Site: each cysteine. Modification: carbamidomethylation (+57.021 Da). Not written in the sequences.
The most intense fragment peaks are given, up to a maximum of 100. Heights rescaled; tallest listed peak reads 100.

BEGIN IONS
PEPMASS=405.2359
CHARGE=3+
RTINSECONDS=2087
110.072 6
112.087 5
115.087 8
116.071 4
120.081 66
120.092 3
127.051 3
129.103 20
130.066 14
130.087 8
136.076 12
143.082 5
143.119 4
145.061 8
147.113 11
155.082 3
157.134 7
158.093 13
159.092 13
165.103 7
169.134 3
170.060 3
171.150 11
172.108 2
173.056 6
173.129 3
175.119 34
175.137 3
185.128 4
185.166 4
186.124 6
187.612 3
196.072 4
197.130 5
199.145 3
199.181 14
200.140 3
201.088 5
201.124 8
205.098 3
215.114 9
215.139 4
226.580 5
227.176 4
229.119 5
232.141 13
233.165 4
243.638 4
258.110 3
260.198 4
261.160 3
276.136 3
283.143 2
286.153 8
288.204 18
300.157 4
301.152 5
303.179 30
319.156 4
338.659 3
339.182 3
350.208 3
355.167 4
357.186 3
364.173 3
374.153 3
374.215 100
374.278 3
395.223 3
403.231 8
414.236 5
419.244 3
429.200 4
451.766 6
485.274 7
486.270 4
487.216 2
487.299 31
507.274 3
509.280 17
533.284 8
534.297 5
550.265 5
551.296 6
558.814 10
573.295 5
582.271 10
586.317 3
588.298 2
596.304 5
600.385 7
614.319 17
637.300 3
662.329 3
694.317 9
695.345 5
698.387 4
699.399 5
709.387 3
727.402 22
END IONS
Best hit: GKDLAELIAAGR
Estimated probability: 0.99
PTMs: none
Formula: C52H92N16O17
Error: +2.7 ppm
Precursor neutral mass: 1212.686 Da
Matched peaks:
y4: 374.215
y1: 175.119
y5: 487.299
y3: 303.179
b7: 727.402
b6: 614.319
y2: 232.141
y1-NH3: 158.093
y2-NH3: 215.114
y3-NH3: 286.153
y6: 600.385
b5: 485.274
b2: 186.124
b3: 301.152
imm(R-NH3): 112.087
b6-H2O: 596.304
b4: 414.236
internal DLAE: 429.200
internal DLA: 300.157
b7-H2O: 709.387
y4-NH3: 357.186
y4^2: 187.612
b3-H2O: 283.143

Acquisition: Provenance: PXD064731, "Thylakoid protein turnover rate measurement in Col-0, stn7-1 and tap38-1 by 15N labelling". Taxonomy: Arabidopsis thaliana. Peptides were produced with trypsin as the protease. These are HCD spectra acquired on Orbitrap Exploris 240.